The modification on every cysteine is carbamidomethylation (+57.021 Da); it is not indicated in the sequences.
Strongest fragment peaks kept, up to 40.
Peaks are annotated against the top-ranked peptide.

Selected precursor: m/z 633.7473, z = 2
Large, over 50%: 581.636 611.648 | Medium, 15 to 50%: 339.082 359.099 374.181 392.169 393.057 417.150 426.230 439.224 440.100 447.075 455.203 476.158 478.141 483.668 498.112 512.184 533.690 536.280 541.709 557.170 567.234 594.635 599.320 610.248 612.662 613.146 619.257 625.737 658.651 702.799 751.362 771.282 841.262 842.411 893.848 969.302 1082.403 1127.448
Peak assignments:
392.169  y3 +GCR
841.262  y6 +CCE
1082.403  y8 +LQ
541.709  y8++
426.230  b4
476.158  y7-H2O++
Proposed peptide: PSLQCCEGCR (unlikely)

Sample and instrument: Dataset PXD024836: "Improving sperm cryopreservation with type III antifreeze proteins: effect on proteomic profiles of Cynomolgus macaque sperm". The sample: organism: Macaca fascicularis; material: sperm. Protease used: trypsin. The peptides were measured on timsTOF Pro.